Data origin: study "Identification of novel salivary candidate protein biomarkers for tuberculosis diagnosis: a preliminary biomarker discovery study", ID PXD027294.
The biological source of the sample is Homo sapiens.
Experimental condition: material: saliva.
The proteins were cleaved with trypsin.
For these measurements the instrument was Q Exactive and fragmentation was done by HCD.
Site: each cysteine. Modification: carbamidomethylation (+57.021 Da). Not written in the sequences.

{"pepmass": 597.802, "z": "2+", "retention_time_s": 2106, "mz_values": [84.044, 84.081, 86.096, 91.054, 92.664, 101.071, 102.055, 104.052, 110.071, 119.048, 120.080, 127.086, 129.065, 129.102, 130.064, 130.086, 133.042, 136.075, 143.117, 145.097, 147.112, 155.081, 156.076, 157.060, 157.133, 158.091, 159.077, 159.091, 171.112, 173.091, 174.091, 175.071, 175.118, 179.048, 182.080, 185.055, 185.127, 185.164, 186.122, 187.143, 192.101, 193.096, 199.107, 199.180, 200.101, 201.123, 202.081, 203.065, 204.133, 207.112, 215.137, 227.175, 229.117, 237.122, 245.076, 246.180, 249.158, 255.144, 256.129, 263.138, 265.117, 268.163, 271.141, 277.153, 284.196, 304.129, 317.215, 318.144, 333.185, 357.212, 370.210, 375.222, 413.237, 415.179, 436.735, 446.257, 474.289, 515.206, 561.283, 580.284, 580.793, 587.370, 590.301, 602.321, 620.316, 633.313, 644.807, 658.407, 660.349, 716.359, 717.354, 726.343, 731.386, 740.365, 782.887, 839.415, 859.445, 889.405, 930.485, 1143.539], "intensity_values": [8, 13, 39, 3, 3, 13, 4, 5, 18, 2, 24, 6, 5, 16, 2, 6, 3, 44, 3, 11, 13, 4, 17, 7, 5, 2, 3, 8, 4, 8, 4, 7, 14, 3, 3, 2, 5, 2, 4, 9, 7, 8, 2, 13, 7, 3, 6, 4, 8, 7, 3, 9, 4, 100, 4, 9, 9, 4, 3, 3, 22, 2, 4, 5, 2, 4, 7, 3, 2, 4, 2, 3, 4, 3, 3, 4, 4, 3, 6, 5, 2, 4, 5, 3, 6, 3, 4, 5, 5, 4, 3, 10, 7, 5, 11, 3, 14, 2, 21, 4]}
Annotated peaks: 84.044: imm. E-H2O | 84.081: imm. K-NH3 | 86.096: imm. L/I | 102.055: imm. E | 129.102: y1-H2O+ | 130.086: y1-NH3+ | 136.075: imm. Y | 147.112: y1+ | 186.122: y2-H2O+ | 200.101: int AGA | 204.133: y2+ | 237.122: a2+ | 265.117: b2+ | 317.215: y3+ | 318.144: b3-H2O+ | 415.179: int AVDE | 446.257: y4+ | 561.283: y5+ | 660.349: y6+ | 731.386: y7+ | 859.445: y9+ | 930.485: y10+
Putative peptide: TYAGAAVDELGK
Est. probability: 99%
Lower-ranked matches: n/a
Modifications: none; Calculated monoisotopic mass: 1193.5928 Da; Share of listed intensity explained: 45%; Bond coverage: 9 of 11; Protein match: Phosphatidylethanolamine-binding protein 1 (PEBP1, P30086); Position in protein: 28-39; Taxon: Homo sapiens; Precursor neutral mass: 1193.589 Da; Specificity: one end was not made by the enzyme